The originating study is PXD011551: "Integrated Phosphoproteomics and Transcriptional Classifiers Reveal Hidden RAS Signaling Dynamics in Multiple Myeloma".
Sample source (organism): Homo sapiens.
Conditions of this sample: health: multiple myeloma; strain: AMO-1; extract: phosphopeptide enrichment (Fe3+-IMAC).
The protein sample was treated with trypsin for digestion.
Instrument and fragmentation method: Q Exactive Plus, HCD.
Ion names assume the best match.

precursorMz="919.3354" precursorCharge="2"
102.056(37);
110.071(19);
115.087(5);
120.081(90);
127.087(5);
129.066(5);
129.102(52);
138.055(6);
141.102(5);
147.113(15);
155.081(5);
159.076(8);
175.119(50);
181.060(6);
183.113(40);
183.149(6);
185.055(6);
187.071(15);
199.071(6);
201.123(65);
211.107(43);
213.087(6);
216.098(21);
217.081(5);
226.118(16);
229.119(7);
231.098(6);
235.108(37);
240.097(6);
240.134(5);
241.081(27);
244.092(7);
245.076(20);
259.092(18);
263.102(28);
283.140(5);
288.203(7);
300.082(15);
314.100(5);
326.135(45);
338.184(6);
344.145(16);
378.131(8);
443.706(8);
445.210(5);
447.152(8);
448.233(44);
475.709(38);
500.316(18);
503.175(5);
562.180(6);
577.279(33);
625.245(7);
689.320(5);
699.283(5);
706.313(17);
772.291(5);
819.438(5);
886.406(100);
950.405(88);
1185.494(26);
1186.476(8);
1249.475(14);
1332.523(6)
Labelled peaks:
y7-CH4SO	886.406
immonium F	120.081
y7	950.405
a2	201.123
y1	175.119
b3-H2O	326.135
y3	448.233
b2-H2O	211.107
y7++	475.709
DF-CO internal	235.108
a1	102.056
y4	577.279
DF internal	263.102
EE-H2O internal	241.081
EE internal	259.092
y5	706.313
b3	344.145
y10-H3PO4	1249.475
y7-CH4SO++	443.706
DFD internal	378.131
b2	229.119
y2	288.203
y10-H3PO4++	625.245
EE-CO internal	231.098
DP internal	213.087
Suggested sequence: EVDFDS[Phospho]DPM[Oxidation]EEC[Carbamidomethyl]LR
Confidence in the match: 0.99
Modifications: phosphorylation on S6, oxidation on M9 and carbamidomethylation on C12; Molecular formula: C71H109N18O33PS2; Error: -1.1 ppm; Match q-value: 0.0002; From protein: RNA exonuclease 1 homolog (REXO1, Q8N1G1); Location: 605-618; Species: Homo sapiens; Measured neutral mass: 1836.656 Da